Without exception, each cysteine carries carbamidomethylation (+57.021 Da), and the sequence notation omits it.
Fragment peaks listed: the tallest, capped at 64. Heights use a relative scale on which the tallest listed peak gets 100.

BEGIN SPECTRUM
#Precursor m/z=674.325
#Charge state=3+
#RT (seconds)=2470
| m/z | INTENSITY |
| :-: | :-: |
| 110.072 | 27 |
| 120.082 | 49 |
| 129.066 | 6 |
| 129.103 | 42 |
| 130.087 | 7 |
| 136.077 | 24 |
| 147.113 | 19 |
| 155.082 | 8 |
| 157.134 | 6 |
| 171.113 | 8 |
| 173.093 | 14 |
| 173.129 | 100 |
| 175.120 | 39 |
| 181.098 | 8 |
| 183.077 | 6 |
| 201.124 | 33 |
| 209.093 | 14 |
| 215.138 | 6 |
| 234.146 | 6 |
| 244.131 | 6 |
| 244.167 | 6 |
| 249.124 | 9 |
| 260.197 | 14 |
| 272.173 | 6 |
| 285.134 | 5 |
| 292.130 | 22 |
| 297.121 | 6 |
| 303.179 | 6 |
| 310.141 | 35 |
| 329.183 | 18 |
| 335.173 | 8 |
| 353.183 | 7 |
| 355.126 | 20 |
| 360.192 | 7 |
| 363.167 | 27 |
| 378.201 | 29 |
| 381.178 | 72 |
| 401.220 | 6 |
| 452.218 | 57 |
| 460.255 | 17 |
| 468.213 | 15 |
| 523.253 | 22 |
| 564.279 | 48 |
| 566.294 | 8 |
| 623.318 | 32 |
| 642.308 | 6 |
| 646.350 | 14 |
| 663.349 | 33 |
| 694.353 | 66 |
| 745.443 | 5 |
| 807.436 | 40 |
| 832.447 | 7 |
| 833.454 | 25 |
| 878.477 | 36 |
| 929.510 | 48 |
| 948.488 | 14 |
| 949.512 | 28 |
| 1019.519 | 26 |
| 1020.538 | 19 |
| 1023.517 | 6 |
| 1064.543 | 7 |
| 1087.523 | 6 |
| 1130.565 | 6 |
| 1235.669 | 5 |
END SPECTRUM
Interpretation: EECVRSIQADGLVWGSSK, probability 0.90
Calculated monoisotopic mass: 2019.9684 Da | Protein match: Elongation factor 1-beta (EEF1B2, P24534) | Position in protein: 159-176 | Organism: Homo sapiens | Observed mass: 2019.953 Da
Assignments:
y_1	147.113
y_2	234.146
y_4	378.201
y_5	564.279
y_6	663.349
y_8	833.454
y_9	948.488
y_10	1019.519
y_1-H2O	129.103
y_1-NH3	130.087
y_4-H2O	360.192

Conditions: Taxon: Homo sapiens. Fragmentation was done with HCD.